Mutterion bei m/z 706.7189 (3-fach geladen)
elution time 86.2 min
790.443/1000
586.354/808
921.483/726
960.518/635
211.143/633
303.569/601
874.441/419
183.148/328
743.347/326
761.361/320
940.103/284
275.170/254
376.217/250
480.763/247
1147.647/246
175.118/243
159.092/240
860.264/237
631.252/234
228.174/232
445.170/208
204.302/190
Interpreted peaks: 159.092 Imm-W; 183.148 LP-CO internal; 211.143 LP internal; 275.170 y3; 376.217 y4; 445.170 b4-NH3; 586.354 y6; 631.252 b5-NH3; 743.347 b6-H2O; 761.361 b6; 790.443 y8; 874.441 b7; 921.483 y9; 1147.647 y11
Hits: {"QEFGWILPLLMGFPLTAGK": 0.90}
Formula: C103H156N22O24S | Matched intensity: 69% | Backbone bonds with an ion: 8 of 18

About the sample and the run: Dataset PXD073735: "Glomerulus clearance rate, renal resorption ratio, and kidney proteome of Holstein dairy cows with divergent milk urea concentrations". The origin of the sample is Bos taurus. The protease here was trypsin. Instrument = Q Exactive HF.